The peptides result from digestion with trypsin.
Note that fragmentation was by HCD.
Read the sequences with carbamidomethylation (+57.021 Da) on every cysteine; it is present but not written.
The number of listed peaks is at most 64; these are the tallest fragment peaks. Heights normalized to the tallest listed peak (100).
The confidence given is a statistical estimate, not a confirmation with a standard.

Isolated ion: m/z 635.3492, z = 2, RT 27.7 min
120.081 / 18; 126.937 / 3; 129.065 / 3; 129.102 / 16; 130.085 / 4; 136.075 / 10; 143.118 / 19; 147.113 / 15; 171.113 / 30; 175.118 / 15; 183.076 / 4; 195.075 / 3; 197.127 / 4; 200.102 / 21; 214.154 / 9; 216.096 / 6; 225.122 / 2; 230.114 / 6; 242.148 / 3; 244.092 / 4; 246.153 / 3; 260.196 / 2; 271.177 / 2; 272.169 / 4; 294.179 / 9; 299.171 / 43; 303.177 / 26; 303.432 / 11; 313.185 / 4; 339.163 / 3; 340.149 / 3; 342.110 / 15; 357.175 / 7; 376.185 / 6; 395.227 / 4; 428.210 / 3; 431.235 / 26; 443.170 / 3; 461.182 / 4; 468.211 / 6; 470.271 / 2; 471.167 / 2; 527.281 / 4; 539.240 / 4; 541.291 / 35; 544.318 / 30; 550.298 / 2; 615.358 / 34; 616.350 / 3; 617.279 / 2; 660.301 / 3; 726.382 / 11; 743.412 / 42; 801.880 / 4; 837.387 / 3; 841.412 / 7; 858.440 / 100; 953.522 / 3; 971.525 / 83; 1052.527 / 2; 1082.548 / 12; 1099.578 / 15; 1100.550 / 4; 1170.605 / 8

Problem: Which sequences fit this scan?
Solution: VAQLDQALQGAR
Assignment confidence: 99%

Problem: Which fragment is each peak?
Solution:
* 129.065 = GA internal
* 143.118 = a2
* 171.113 = b2
* 175.118 = y1
* 200.102 = AQ internal
* 214.154 = QL-CO internal
* 216.096 = DQ-CO internal
* 242.148 = QL internal
* 244.092 = DQ internal
* 246.153 = y2
* 271.177 = a3
* 299.171 = b3
* 303.177 = y3
* 313.185 = AQL internal
* 357.175 = QLD internal
* 395.227 = b4-NH3
* 428.210 = AQLD internal
* 431.235 = y4
* 527.281 = b5
* 541.291 = y10-H2O++
* 544.318 = y5
* 550.298 = y10++
* 615.358 = y6
* 726.382 = b7
* 743.412 = y7
* 841.412 = y8-NH3
* 858.440 = y8
* 953.522 = y9-H2O
* 971.525 = y9
* 1082.548 = y10-NH3
* 1099.578 = y10

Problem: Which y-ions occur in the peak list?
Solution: y1, y2, y3, y4, y5, y6, y7, y8, y9 and y10.

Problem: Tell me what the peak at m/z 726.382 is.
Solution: m/z 726.382 is identified as b7, representing the first 7 residues (VAQLDQA), charge 1+.